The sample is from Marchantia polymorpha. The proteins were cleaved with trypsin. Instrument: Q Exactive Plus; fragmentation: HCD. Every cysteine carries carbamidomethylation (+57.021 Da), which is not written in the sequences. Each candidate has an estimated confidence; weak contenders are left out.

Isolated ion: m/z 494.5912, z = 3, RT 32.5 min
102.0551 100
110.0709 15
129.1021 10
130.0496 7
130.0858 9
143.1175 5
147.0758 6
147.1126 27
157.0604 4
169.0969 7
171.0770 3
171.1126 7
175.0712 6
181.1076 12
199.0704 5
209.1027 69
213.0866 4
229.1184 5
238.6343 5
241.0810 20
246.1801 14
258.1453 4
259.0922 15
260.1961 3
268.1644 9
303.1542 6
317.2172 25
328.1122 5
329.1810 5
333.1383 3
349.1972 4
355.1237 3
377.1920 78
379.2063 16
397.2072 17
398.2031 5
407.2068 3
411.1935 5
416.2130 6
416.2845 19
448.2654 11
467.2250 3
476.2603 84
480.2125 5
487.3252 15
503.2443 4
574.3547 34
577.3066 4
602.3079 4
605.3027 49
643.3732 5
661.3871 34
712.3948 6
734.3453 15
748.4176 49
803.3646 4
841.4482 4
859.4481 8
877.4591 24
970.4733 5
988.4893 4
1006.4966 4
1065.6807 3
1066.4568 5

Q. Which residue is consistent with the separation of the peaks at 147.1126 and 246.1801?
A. The spacing comes out at 99.0675. That corresponds to valine (V), residue mass 99.0684.

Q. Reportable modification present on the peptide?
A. No, none.

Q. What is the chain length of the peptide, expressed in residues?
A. The peptide is 15 residues long.

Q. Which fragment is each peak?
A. 147.1126 y1 | 246.1801 y2 | 317.2172 y3 | 416.2845 y4 | 487.3252 y5 | 574.3547 y6 | 661.3871 y7 | 748.4176 y8 | 877.4591 y9 | 1006.4966 y10 | 209.1027 b2 | 377.1920 b4 | 476.2603 b5 | 238.6343 b5++ | 605.3027 b6 | 303.1542 b6++ | 734.3453 b7 | 411.1935 b8++ | 129.1021 y1-H2O | 130.0858 y1-NH3 | 643.3732 y7-H2O | 859.4481 y9-H2O | 988.4893 y10-H2O | 803.3646 b8-H2O | 181.1076 a2 | 349.1972 a4 | 448.2654 a5 | 577.3066 a6 | 143.1175 AV-CO internal | 147.0758 SS-CO internal | 157.0604 SS-H2O internal | 169.0969 AP internal | 171.1126 AV internal | 175.0712 SS internal | 229.1184 VE internal | 241.0810 EE-H2O internal | 258.1453 SAV internal | 259.0922 EE internal | 268.1644 PAV internal | 329.1810 SAVA internal | 333.1383 SSSA internal | 397.2072 PAVE internal | 102.0551 immonium E | 110.0709 immonium H

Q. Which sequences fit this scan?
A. HAPAVEESSSAVAVK
Probability: 99%